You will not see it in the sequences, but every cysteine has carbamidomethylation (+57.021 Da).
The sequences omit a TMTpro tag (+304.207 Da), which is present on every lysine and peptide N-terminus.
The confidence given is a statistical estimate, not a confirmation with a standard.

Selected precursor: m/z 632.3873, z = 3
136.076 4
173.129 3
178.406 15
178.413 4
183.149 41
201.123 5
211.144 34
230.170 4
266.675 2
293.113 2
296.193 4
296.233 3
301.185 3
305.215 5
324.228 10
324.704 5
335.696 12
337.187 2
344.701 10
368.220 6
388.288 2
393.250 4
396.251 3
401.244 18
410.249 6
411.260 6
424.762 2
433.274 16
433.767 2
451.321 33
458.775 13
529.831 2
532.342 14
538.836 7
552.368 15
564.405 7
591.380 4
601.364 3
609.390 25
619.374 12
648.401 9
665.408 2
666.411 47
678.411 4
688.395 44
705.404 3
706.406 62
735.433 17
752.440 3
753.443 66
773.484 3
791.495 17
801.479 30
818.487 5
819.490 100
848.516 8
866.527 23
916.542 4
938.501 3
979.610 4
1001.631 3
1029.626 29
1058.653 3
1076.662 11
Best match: QVSSIPIISGGTK 99%
PTMs: only the fixed ones | Backbone bonds with an ion: 12 of 12 | Protein: Intermembrane lipid transfer protein VPS13C (VPS13C, Q709C8) | Location: 846-858
Marked peaks:
int. SI-28	173.129
int. IP-28	183.149
int. SI	201.123
int. IP	211.144
y3-18^2	296.193
intact tag	305.215
int. IPI	324.228
y4-18^2	324.704
y5-18^2	368.220
int. SIPI	411.260
y6-18^2	424.762
b1	433.274
y6^2	433.767
y1	451.321
y8-18^2	529.831
b2	532.342
y8^2	538.836
y2	552.368
a3	591.380
b3-18	601.364
y3	609.390
b3	619.374
y4-18	648.401
y4	666.411
a4	678.411
b4-18	688.395
b4	706.406
y5-18	735.433
y5	753.443
a5	791.495
b5-18	801.479
b5	819.490
y6-18	848.516
y6	866.527
b6	916.542
y7	979.610
a7	1001.631
b7	1029.626
y8-18	1058.653
y8	1076.662

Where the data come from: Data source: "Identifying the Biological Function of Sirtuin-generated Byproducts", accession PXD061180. Taxonomy: Homo sapiens. Digestion enzyme: trypsin. The instrument was Orbitrap Fusion Lumos, and the fragmentation method was HCD.